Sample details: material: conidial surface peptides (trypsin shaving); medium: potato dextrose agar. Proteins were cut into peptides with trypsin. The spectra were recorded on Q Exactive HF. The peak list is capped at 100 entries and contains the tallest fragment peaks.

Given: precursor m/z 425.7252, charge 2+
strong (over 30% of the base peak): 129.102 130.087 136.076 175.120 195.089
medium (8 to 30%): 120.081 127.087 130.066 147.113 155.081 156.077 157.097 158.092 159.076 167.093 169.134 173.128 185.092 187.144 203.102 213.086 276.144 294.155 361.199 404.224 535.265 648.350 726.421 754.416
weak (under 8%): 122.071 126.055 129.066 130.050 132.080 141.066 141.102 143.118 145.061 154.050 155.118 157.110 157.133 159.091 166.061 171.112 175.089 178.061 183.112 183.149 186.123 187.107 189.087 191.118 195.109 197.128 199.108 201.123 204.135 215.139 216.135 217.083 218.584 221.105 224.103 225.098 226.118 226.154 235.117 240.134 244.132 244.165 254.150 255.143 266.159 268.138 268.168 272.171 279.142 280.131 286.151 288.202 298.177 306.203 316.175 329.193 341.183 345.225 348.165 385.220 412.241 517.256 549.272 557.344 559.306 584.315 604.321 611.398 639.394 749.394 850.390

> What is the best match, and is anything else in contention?
TTLMTQR [secure]

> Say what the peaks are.
175.120 y1+, 404.224 y3+, 535.265 y4+, 268.138 y4++, 648.350 y5+, 749.394 y6+, 203.102 b2+, 158.092 y1-NH3+, 286.151 y2-NH3+, 517.256 y4-H2O+, 185.092 b2-H2O+, 298.177 b3-H2O+

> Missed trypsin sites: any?
None.

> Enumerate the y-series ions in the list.
y1, y3, y4, y5 and y6.